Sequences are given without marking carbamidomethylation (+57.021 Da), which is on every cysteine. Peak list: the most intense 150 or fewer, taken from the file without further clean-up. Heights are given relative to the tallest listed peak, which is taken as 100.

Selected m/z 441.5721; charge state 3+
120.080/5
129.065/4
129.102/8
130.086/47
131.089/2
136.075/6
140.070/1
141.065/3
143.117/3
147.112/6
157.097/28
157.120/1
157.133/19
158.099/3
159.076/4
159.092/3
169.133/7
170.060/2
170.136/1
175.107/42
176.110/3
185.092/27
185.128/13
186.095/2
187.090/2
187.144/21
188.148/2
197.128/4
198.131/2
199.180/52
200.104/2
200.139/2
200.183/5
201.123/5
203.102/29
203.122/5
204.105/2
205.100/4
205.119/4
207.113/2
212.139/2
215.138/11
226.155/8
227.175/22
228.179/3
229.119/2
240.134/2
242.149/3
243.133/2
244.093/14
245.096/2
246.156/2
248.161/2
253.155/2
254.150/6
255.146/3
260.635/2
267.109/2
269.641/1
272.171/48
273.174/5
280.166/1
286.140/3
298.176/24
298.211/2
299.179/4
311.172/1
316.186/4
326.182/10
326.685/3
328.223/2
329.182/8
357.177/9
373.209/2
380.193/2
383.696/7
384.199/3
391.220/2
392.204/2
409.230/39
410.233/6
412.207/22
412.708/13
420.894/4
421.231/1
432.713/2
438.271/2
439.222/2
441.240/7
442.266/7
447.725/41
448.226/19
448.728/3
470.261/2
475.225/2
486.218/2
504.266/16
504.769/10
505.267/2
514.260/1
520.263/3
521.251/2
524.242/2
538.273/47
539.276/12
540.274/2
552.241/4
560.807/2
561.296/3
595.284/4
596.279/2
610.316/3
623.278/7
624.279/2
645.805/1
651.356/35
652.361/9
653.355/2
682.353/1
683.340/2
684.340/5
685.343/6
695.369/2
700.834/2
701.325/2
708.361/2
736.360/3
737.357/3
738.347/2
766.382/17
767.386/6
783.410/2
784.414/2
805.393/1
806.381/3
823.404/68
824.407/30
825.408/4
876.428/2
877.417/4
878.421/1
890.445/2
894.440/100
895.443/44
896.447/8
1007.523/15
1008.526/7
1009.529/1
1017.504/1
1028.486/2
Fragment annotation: y2 +PR 272.171; y3 +H 409.230; y3^2+ 205.119; y4 +E 538.273; y4^2+ 269.641; y5 +I 651.356; y5^2+ 326.182; y6 +D 766.382; y6^2+ 383.696; y7 +G 823.404; y7^2+ 412.207; y8 +A 894.440; y8^2+ 447.725; y9 +L 1007.523; y9^2+ 504.266; y10^2+ +L 560.807; b2 +TT 203.102; b3 +L 316.186; y2-17 255.146; y3-18 391.220; y3-17 392.204; y4-18 520.263; y4-17 521.251; y4-18^2+ 260.635; y7-18 805.393; y7-17 806.381; y8-18 876.428; y8-17 877.417; b2-18 185.092; b3-18 298.176; a2 175.107; internal-AG 129.065; internal-LA-28 157.133; internal-LA 185.128; internal-TL-28 187.144; internal-TL-18 197.128; internal-LL-28 199.180; internal-DI-28 201.123; internal-TL 215.138; internal-LL 227.175; internal-DI 229.119; internal-LAG 242.149; internal-IE 243.133; internal-AGD 244.093; internal-EH 267.109; internal-GDI 286.140; internal-LLA 298.211; internal-TLL 328.223; internal-LAGD 357.177; internal-IEH 380.193; a2 isotope 176.110; b2-18 isotope 186.095; internal-TL-28 isotope 188.148; internal-TL-18 isotope 198.131; internal-LL-28 isotope 200.183; b2 isotope 204.105; internal-LL isotope 228.179; internal-AGD isotope 245.096; y2 isotope 273.174; b3-18 isotope 299.179; y5^2+ isotope 326.685; y6^2+ isotope 384.199; y3 isotope 410.233; y7^2+ isotope 412.708; y8^2+ isotope 448.226; y8^2+ 2nd isotope 448.728; y9^2+ isotope 504.769; y9^2+ 2nd isotope 505.267; y4 isotope 539.276; y4 2nd isotope 540.274; y5 isotope 652.361; y6 isotope 767.386; y7 isotope 824.407; y7 2nd isotope 825.408; y8-17 isotope 878.421; y8 isotope 895.443; y8 2nd isotope 896.447; y9 isotope 1008.526; y9 2nd isotope 1009.529
Ranking:
1. TTLLAGDIEHPR (0.99)
Formula: C57H95N17O19
Calculated monoisotopic mass: 1321.6990 Da
Precursor mass error: -3.4 ppm
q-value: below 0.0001
Protein match: Prolow-density lipoprotein receptor-related protein 1 (LRP1, Q07954)
Protein positions: 1379-1390
Residues the ladder does not order: P11-R12

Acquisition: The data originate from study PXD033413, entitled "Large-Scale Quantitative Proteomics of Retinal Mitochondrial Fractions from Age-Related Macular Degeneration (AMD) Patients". Sample: Homo sapiens. Sample conditions: material: retinal pigment epithelium, organelle-enriched fraction; clinical group: early AMD (Minnesota Grading System stage 2). Enzyme: trypsin. For these measurements the instrument was Orbitrap Fusion Lumos.